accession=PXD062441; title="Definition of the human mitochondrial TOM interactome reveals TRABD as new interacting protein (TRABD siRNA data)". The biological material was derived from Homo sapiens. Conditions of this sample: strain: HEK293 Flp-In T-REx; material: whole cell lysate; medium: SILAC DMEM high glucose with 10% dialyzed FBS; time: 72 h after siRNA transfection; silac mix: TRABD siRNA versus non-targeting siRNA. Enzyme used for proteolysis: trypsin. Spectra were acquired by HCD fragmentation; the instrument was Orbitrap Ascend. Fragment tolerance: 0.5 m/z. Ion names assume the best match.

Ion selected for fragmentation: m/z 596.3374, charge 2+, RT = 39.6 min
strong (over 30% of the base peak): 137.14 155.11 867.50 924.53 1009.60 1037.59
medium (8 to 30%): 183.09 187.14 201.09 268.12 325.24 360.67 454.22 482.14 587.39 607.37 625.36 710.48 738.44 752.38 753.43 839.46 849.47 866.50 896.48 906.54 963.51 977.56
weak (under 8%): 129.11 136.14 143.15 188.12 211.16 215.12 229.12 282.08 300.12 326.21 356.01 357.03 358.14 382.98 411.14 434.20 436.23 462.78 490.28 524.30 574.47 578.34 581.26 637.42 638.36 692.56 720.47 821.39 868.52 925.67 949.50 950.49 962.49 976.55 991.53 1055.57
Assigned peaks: 155.11 -> y(1) +K[+8.0142], 268.12 -> y(2) +I, 325.24 -> y(3) +G, 454.22 -> y(4) +E, 282.08 -> b(2) +R[+10.0083]D, 411.14 -> b(3) +E, 524.30 -> b(4) +L, 625.36 -> b(5) +T, 738.44 -> b(6) +L, 867.50 -> b(7) +E, 924.53 -> b(8) +G, 1037.59 -> b(9) +I, 137.14 -> y(1)-H2O, 436.23 -> y(4)-H2O, 607.37 -> b(5)-H2O, 720.47 -> b(6)-H2O, 849.47 -> b(7)-H2O, 906.54 -> b(8)-H2O, 710.48 -> a(6), 839.46 -> a(7), 896.48 -> a(8), 1009.60 -> a(9), 587.39 -> precursor-H2O++, 868.52 -> b(7) 13C, 925.67 -> b(8) 13C
Suggested sequence: R[+10.0083]DELTLEGIK[+8.0142]
Certainty: 0.99
Modified residues: a heavy SILAC label on R1 and a heavy SILAC label on K10
Elemental formula: C38[13C]12H88N8[15N]6O18
Monoisotopic mass: 1190.6626 Da
Error: -1.9 ppm
Intensity explained: 62%
Backbone bonds with an ion: 8 of 9
From protein: Eukaryotic initiation factor 4A-III (EIF4A3, P38919)
Protein positions: 243-252
Protein's organism: Homo sapiens
Residues the ladder does not order: R1-D2